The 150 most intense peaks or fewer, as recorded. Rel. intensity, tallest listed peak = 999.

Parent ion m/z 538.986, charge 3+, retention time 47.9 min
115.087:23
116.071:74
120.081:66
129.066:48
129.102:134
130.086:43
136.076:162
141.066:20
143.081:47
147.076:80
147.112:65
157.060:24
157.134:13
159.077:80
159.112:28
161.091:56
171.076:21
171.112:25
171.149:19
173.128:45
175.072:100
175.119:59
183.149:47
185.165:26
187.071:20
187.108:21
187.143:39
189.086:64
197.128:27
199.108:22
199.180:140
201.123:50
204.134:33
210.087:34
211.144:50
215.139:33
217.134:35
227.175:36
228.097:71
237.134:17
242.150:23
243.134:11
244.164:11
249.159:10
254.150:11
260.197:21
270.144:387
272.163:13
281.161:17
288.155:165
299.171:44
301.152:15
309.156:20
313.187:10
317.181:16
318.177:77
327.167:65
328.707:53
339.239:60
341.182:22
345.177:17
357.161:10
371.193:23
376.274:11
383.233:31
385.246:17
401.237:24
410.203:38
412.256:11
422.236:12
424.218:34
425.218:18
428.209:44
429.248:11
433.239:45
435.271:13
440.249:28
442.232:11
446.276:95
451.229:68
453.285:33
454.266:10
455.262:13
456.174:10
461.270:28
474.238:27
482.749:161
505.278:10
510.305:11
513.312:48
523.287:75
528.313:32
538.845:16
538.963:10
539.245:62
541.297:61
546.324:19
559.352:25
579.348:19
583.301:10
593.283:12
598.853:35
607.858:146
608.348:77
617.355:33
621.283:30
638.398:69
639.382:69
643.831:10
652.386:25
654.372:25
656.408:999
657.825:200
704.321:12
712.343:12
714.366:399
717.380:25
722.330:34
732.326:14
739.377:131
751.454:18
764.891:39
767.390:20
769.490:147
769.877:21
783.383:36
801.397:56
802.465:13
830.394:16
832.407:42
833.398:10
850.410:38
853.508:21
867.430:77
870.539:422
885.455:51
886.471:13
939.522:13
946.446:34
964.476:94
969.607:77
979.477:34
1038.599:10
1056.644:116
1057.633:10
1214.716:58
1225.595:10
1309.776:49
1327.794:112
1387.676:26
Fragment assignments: 129.102 is y1-H2O, 130.086 is y1-NH3, 141.066 is internal GT-H2O, 147.076 is a2, 147.112 is y1, 157.060 is b2-H2O, 159.077 is internal GT, 161.091 is internal TS-CO, 171.076 is internal TS-H2O, 171.112 is internal IG, 173.128 is internal SL-CO, 175.072 is b2, 183.149 is internal IP-CO, 187.108 is y2-NH3, 187.143 is internal TI-CO, 189.086 is internal TS, 197.128 is internal TI-H2O, 199.180 is internal LI-CO, 201.123 is internal SL, 204.134 is y2, 211.144 is internal IP, 215.139 is internal TI, 227.175 is internal LI, 270.144 is b3-H2O, 288.155 is b3, 301.152 is y3-NH3, 318.177 is y3, 328.707 is y6^2, 339.239 is internal PIK, 345.177 is internal GTSV, 383.233 is b4-H2O, 385.246 is y7^2, 401.237 is b4, 429.248 is y4-NH3, 440.249 is b5-H2O, 446.276 is y4, 510.305 is internal PIKNG, 541.297 is b6-H2O, 559.352 is y5, 579.348 is y11^2, 598.853 is y12-H2O^2, 607.858 is y12^2, 639.382 is y6-NH3, 656.408 is y6, 769.490 is y7, 853.508 is y8-NH3, 870.539 is y8, 969.607 is y9, 1056.644 is y10, 1214.716 is y12, 1309.776 is y13-H2O, 1327.794 is y13
Shortlist:
1. SSLIGTSVTIPIKNGK (99%)
Chemical formula: C71H127N19O23 | Intensity explained: 55% | Cleavages seen: 14 of 15 | From protein: Uncharacterized protein (SMACR_01967, A0A8S8ZPQ4) | Residues: 178-193 | Organism: Sordaria macrospora | Measured neutral mass: 1613.936 Da | Order not fixed by the main ion series: none

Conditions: The sample is from Sordaria macrospora. Proteins were proteolysed with trypsin.